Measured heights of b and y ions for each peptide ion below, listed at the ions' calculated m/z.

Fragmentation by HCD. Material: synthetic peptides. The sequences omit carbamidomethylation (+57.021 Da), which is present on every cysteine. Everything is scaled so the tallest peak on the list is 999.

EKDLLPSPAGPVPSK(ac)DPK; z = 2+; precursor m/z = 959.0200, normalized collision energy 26
244.17 350 y2
258.14 30 b2
359.19 30 y3
373.17 30 b3
486.26 90 b4
599.34 300 b5
659.85 100 y13^2
713.38 130 y6
716.40 40 y14^2
966.53 90 y9
1134.62 160 y11
1204.66 110 b12
1318.70 999 y13
1431.78 30 y14
1673.87 200 b16

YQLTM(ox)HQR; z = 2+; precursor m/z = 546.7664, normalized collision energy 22
175.12 100 y1
292.13 829 b2
303.18 120 y2
401.21 300 y6^2
405.21 160 b3
440.24 110 y3
465.23 230 y7^2
506.26 80 b4
587.27 120 y4
653.30 40 b5
688.32 450 y5
790.36 120 b6
801.40 999 y6
918.41 70 b7

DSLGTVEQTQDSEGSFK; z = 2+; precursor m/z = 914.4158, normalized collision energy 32
147.11 150 y1
203.07 150 b2
294.18 90 y2
373.17 120 b4
381.21 100 y3
438.23 240 y4
474.22 100 b5
567.28 130 y5
654.31 350 y6
769.34 330 y7
897.39 220 y8
998.44 539 y9
1126.50 340 y10
1255.54 999 y11
1354.61 370 y12
1455.66 200 y13
1512.68 190 y14

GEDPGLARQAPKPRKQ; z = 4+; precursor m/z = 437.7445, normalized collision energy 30
147.08 10 y1
187.07 140 b2
264.67 10 y4^2
302.10 30 b3
377.24 30 y6^2
450.61 60 y12^3
482.96 999 y13^3
521.30 230 y14^3
528.33 110 y4
590.36 50 y10^2
646.90 30 y11^2
675.41 140 y12^2
753.47 40 y6

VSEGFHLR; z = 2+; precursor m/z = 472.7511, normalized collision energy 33
175.12 619 y1
187.11 190 b2
286.67 40 y4^2
288.20 150 y2
315.18 140 y5^2
379.70 80 y6^2
423.22 350 y7^2
425.26 230 y3
572.33 110 y4
629.35 759 y5
657.30 20 b6
758.39 579 y6
845.43 999 y7

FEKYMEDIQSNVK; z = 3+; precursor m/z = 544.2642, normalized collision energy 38
147.11 490 y1
246.18 340 y2
277.12 260 b2
360.22 240 y3
405.21 160 b3
447.26 999 y4
472.20 40 b7^2
568.28 529 b4
575.31 699 y5
688.40 240 y6
699.32 120 b5
803.43 180 y7
828.36 90 b6
932.47 110 y8
943.39 240 b7
1063.51 70 y9